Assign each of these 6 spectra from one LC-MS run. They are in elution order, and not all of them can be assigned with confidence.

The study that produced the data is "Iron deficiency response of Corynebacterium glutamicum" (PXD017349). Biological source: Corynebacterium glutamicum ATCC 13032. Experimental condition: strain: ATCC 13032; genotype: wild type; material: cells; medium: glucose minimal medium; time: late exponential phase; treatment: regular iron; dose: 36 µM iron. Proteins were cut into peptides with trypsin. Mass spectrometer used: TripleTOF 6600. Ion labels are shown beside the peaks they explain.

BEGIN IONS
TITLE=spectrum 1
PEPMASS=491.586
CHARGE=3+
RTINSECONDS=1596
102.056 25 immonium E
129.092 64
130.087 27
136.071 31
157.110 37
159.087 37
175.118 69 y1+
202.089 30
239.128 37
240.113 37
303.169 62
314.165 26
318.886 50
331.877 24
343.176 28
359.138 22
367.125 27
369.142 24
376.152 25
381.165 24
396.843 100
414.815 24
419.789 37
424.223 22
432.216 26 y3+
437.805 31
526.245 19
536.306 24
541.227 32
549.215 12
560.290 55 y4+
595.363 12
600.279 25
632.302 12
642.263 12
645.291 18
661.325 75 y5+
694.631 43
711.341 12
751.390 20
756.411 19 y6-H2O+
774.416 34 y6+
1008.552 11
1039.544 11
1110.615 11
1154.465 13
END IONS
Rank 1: GALNSGAQLTQEQR (good)

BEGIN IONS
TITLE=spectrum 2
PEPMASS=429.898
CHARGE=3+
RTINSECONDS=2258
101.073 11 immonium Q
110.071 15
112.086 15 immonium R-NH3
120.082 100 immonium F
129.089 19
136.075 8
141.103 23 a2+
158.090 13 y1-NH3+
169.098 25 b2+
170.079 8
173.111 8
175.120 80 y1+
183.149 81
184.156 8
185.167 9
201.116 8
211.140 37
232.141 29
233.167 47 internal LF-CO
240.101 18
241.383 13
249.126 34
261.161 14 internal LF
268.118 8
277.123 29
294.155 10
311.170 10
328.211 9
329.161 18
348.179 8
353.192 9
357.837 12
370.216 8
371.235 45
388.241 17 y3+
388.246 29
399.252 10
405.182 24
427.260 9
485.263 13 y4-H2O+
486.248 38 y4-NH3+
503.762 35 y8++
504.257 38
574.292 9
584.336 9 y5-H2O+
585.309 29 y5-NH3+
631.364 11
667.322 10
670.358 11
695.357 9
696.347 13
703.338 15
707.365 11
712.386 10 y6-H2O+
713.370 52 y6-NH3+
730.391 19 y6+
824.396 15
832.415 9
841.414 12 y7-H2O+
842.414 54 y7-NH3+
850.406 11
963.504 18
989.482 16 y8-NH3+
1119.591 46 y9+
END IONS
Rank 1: APLFEQVDGRR (good)

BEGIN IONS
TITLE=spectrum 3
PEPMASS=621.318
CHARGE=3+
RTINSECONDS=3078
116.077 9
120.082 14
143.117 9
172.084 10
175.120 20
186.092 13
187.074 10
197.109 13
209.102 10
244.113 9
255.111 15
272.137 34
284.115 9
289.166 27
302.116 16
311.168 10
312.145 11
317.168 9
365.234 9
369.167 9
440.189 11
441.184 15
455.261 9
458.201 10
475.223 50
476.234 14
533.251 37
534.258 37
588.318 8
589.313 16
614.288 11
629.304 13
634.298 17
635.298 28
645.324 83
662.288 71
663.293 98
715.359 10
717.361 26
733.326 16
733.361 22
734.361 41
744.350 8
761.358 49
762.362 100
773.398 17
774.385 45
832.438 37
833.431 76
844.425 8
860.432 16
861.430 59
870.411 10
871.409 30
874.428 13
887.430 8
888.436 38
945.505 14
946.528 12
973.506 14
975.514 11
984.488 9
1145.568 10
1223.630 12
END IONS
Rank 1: no peptide assigned

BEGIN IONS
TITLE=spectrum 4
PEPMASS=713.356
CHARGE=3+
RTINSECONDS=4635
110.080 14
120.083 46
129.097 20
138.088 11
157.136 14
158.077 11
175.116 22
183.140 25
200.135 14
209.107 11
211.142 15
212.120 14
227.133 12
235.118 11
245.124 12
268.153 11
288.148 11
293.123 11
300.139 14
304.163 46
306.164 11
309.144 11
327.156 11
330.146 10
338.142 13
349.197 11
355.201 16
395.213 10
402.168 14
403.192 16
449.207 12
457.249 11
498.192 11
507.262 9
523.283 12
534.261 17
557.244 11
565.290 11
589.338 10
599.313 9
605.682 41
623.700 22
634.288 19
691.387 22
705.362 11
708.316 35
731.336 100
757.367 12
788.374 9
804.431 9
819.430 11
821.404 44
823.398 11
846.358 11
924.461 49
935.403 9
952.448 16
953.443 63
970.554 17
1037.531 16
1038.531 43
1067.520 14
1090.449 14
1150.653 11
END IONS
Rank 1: no peptide assigned

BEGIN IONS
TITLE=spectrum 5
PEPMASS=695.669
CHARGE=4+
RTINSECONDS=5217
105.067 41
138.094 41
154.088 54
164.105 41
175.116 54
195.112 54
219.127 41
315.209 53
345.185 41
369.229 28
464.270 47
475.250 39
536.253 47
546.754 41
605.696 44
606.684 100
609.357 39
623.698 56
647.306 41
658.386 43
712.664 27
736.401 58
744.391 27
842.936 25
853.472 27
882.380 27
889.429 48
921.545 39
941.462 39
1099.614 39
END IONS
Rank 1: unassigned

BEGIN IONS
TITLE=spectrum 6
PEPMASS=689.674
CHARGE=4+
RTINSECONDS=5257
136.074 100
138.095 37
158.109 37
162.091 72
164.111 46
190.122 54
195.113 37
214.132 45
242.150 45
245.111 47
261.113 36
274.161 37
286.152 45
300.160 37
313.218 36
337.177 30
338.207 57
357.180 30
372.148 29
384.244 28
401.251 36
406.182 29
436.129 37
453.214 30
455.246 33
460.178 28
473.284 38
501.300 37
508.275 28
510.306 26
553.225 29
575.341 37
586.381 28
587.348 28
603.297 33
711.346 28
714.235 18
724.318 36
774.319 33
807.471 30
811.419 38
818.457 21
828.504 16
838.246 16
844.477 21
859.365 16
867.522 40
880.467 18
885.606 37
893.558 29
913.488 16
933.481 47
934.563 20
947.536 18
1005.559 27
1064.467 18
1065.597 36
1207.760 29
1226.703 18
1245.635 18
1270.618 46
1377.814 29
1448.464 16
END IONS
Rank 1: unassigned